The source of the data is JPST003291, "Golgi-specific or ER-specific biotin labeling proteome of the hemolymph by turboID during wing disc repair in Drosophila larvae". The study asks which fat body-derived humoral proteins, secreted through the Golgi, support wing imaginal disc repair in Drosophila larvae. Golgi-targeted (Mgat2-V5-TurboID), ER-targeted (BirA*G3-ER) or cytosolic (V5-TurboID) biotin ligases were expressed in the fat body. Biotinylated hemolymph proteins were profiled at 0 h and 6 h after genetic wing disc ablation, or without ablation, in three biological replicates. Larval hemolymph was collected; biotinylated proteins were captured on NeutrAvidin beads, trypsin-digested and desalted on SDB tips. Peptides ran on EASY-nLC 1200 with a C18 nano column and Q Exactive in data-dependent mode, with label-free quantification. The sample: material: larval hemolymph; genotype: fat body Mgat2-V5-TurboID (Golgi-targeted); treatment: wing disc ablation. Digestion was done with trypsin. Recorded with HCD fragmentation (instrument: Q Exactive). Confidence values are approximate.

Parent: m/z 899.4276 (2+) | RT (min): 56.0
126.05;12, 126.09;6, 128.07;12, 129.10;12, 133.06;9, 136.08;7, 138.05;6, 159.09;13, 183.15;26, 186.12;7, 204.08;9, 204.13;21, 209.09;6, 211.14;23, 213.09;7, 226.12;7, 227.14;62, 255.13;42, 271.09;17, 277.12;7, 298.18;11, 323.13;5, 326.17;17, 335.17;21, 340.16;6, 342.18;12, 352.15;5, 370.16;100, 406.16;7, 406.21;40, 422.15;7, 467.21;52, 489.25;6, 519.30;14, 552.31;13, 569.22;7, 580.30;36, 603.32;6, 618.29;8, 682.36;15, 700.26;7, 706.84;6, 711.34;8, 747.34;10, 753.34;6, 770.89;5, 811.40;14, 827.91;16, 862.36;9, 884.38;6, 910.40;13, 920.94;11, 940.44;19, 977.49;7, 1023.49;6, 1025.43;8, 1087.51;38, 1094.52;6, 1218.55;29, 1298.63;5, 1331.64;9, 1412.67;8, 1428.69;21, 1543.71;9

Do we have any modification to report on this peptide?
Yes, this peptide carries an acetaldehyde adduct on the N-terminus.

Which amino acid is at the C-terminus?
Lysine, symbol K.

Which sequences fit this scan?
[Delta:H(2)C(2)]-VEDPLMFEEYIAMGK
How sure: 0.90
Could also be: none

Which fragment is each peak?
126.09 = b1 | 129.10 = y1-H2O | 136.08 = imm. Y | 183.15 = int(PL-CO) | 186.12 = y2-H2O | 204.13 = y2 | 211.14 = int(PL) | 213.09 = int(DP) | 227.14 = a2 | 255.13 = b2 | 277.12 = int(FE) | 326.17 = int(DPL) | 335.17 = y3 | 342.18 = int(PLM) | 352.15 = b3-H2O | 370.16 = b3 | 406.16 = int(FEE) | 406.21 = y4 | 422.15 = int(EEY) | 467.21 = b4 | 489.25 = int(PLMF) | 519.30 = y5 | 552.31 = a5 | 569.22 = int(FEEY) | 580.30 = b5 | 618.29 = int(PLMFE) | 682.36 = y6 | 711.34 = b6 | 747.34 = int(PLMFEE) | 811.40 = y7 | 940.44 = y8 | 1087.51 = y9 | 1218.55 = y10 | 1331.64 = y11 | 1428.69 = y12 | 1543.71 = y13

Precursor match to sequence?
Calculated m/z: 899.4255; error: +2.3 ppm.